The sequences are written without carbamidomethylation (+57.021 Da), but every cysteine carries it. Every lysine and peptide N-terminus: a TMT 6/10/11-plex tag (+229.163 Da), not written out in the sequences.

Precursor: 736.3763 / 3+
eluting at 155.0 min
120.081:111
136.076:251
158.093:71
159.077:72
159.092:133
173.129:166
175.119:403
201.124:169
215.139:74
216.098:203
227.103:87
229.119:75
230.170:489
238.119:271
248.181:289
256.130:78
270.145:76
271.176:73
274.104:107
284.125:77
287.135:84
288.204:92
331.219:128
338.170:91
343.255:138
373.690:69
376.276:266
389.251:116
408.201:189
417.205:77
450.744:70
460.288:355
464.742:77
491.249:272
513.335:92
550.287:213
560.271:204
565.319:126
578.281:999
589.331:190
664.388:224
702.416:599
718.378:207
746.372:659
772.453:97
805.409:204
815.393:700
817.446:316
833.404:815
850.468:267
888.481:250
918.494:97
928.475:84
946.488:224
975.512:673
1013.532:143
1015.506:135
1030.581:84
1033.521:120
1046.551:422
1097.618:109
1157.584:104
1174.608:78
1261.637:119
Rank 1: TCSPASLSQASADLEATLR
Probability: 99%
Modifications: only the fixed ones | Theoretical neutral mass: 2206.1103 Da | Matched intensity: 77% | Cleavages seen: 17 of 18 | Protein match: E3 ubiquitin/ISG15 ligase TRIM25 (TRIM25, Q14258) | Position in protein: 185-203 | Organism: Homo sapiens | Precursor neutral mass: 2206.107 Da
Fragment ions:
  175.119 y1+
  288.204 y2+
  389.251 y3+
  460.288 y4+
  589.331 y5+
  702.416 y6+
  817.446 y7+
  888.481 y8+
  975.512 y9+
  1046.551 y10+
  1174.608 y11+
  1261.637 y12+
  331.219 b1+
  491.249 b2+
  578.281 b3+
  746.372 b5+
  833.404 b6+
  946.488 b7+
  1033.521 b8+
  158.093 y1-NH3+
  271.176 y2-NH3+
  1157.584 y11-NH3+
  560.271 b3-H2O+
  815.393 b6-H2O+
  928.475 b7-H2O+
  1015.506 b8-H2O+
  550.287 a3+
  718.378 a5+
  805.409 a6+
  918.494 a7+
  159.077 int AS
  173.129 int SL-CO
  201.124 int SL
  215.139 int TL
  216.098 int SQ
  229.119 int DL
  238.119 int SPA-H2O
  256.130 int SPA
  274.104 int SAD
  287.135 int SQA
  230.170 intact tag
Likely co-fragmented peptide: TFSVWYVPEVTGTHK [z=3] - y1+ 376.276, y2+ 513.335, b3+ 565.319, b4+ 664.388, y5+ 772.453, b5+ 850.468, b6+ 1013.532, y8+ 1097.618

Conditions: The sample was obtained from Homo sapiens. The digestion used trypsin. Spectra from Q Exactive, fragmentation method HCD.